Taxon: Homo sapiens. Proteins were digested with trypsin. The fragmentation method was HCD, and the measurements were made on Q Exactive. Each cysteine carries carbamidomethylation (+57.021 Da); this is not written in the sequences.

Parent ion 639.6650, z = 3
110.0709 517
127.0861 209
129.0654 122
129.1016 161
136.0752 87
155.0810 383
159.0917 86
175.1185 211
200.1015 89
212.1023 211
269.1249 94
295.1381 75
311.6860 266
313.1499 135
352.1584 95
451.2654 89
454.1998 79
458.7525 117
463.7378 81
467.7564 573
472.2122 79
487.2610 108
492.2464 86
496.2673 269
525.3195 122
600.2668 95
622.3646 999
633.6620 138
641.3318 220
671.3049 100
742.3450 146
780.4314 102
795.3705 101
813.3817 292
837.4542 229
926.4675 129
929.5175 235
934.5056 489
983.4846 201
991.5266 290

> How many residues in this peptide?
Number of residues: 24.

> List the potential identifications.
AGASGGAGAAAALGPGGTPGPPVR, probability 0.99

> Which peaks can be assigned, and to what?
127.0861 int. GP-CO | 129.0654 b2+ | 155.0810 int. GP | 175.1185 y1+ | 200.1015 b3+ | 212.1023 int. GPG | 269.1249 b4-H2O+ | 311.6860 y6++ | 313.1499 int. PGGT | 451.2654 y4-NH3+ | 454.1998 b7-H2O+ | 458.7525 y10-H2O++ | 467.7564 y10++ | 472.2122 b7+ | 487.2610 y11-H2O++ | 496.2673 y11++ | 600.2668 b9+ | 622.3646 y6+ | 633.6620 p-H2O+++ | 671.3049 b10+ | 742.3450 b11+ | 780.4314 y8+ | 795.3705 b12-H2O+ | 813.3817 b12+ | 837.4542 y9+ | 926.4675 b13+ | 934.5056 y10+ | 983.4846 b14+ | 991.5266 y11+

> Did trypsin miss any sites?
None were missed.